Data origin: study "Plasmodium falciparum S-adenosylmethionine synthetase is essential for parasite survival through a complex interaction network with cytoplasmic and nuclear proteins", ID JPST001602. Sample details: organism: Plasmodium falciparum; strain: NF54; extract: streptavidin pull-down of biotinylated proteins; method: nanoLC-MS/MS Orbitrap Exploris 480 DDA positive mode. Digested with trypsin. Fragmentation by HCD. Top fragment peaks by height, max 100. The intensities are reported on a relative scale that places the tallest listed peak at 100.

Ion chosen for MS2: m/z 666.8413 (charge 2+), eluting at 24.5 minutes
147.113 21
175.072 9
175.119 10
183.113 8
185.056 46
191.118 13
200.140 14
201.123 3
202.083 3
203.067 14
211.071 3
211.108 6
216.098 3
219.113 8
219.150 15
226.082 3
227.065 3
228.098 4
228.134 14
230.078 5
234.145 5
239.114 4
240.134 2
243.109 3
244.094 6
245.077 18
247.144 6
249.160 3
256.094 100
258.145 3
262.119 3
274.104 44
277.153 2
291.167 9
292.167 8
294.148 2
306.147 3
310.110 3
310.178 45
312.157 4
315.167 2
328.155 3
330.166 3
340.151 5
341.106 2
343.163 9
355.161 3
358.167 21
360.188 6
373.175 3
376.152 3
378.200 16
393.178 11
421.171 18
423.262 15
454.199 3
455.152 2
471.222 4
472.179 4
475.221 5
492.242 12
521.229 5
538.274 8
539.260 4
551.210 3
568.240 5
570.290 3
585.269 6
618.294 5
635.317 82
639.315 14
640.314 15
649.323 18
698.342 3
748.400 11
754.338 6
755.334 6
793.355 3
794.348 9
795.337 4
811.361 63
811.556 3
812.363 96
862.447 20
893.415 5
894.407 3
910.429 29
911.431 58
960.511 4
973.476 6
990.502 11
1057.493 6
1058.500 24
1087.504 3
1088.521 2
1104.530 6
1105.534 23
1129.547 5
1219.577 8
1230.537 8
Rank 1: INDQNIPSFER (prob. 90%)
Theoretical neutral mass: 1331.6470 Da
Matched intensity: 20%
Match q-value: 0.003
Neutral mass: 1331.668 Da
Ion assignments:
635.32 → y5+
1105.53 → y9+
862.45 → y7+
228.13 → b2+
200.14 → a2+
990.50 → y8+
748.40 → y6+
175.12 → y1+
343.16 → b3+
1219.58 → y10+
585.27 → b5+
211.11 → b2-NH3+
973.48 → y8-NH3+
568.24 → b5-NH3+
618.29 → y5-NH3+
472.18 → internal-NDQN
471.22 → b4+
454.20 → b4-NH3+
698.34 → b6+
315.17 → a3+